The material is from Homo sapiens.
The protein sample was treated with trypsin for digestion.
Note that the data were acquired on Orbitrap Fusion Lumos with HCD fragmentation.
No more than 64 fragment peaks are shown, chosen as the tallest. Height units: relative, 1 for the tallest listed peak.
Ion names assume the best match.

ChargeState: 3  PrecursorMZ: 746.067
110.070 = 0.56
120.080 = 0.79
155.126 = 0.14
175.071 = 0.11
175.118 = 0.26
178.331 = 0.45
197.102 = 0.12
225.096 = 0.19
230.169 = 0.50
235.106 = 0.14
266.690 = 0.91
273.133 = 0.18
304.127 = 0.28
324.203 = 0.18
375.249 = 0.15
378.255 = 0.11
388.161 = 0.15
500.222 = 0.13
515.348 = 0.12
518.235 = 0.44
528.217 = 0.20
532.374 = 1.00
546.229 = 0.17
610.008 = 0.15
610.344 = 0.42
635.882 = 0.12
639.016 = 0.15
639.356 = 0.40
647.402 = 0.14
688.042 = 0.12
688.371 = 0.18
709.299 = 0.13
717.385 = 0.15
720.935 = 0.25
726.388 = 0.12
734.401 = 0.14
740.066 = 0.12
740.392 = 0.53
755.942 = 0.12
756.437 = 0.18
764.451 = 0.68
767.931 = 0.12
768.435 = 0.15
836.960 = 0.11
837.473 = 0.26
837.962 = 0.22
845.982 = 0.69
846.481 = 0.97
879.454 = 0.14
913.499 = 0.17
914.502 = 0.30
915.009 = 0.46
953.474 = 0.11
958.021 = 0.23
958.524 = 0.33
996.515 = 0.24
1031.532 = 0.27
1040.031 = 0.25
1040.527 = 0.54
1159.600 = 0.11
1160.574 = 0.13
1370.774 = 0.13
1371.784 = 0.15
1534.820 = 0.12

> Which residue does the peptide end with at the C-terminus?
R = arginine.

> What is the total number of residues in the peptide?
Length: 15 residues.

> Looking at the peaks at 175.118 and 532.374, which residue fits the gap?
A residue mass of 357.258, that of lysine (K) with a TMT 6/10/11-plex tag, matches the observed gap of 357.256.

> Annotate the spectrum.
175.118 is y1; 532.374 is y2; 266.690 is y2^2+; 647.402 is y3; 324.203 is y3^2+; 913.499 is y5; 635.882 is y6^2+; 720.935 is y8^2+; 764.451 is y9^2+; 845.982 is y10^2+; 914.502 is y11^2+; 958.021 is y12^2+; 639.016 is y12^3+; 688.042 is y13^3+; 175.071 is b2; 546.229 is b5; 1031.532 is b14^2+; 515.348 is y2-17; 755.942 is y9-17^2+; 837.473 is y10-17^2+; 304.127 is b3-18; 528.217 is b5-18; 518.235 is a5; 740.066 is precursor-18^3+; 740.392 is precursor-17^3+; 197.102 is internal-SH-28; 225.096 is internal-SH; 235.106 is internal-SF; 388.161 is internal-SHY; 110.070 is imm H; 120.080 is imm F; 230.169 is whole tag; 688.371 is y13^3+ isotope; 756.437 is y9-17^2+ isotope; 846.481 is y10^2+ isotope; 915.009 is y11^2+ isotope; 958.524 is y12^2+ isotope

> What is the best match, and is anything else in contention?
SSFSHYSGLK[TMT6plex]HEDK[TMT6plex]R, 0.99